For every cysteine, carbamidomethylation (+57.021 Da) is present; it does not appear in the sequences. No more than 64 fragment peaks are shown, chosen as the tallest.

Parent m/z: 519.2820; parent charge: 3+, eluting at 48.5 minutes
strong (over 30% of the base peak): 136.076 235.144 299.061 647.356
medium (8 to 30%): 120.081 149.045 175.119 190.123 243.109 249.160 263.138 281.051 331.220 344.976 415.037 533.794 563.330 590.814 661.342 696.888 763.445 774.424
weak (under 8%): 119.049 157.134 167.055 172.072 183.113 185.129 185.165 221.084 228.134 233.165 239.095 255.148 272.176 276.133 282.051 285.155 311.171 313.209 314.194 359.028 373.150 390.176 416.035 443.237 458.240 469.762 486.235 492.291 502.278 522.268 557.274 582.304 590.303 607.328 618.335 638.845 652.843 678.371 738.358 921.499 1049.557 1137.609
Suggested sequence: YVLNGAFLAFERR (high)
Molecular formula: C73H110N20O18 | From protein: Lactosylceramide 4-alpha-galactosyltransferase (A4GALT, Q9NPC4) | Location: 214-226 | Measured neutral mass: 1554.824 Da | Residues whose order the peaks leave open: G5-A6, F7-L8, F10-E11
Interpreted peaks: immonium F (120.081), immonium Y (136.076), int(LA-CO) (157.134), int(NG) (172.072), y1 (175.119), int(LA) (185.129), int(LN) (228.134), a2 (235.144), int(NGA) (243.109), b2 (263.138), int(GAF) (276.133), int(LNG) (285.155), y2-H2O (313.209), y2-NH3 (314.194), y2 (331.220), int(NGAF) (390.176), y3-NH3 (443.237), y7^2 (469.762), y9^2 (533.794), y10-NH3^2 (582.304), y4-NH3 (590.303), y10^2 (590.814), y4 (607.328), y11-NH3^2 (638.845), y11^2 (647.356), y5-NH3 (661.342), y5 (678.371), y12^2 (696.888), y6-NH3 (774.424), y7-NH3 (921.499), y9-NH3 (1049.557)

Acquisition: The sample analysed here came from Homo sapiens. Proteins were cut into peptides with trypsin. Peptide fragmentation: HCD.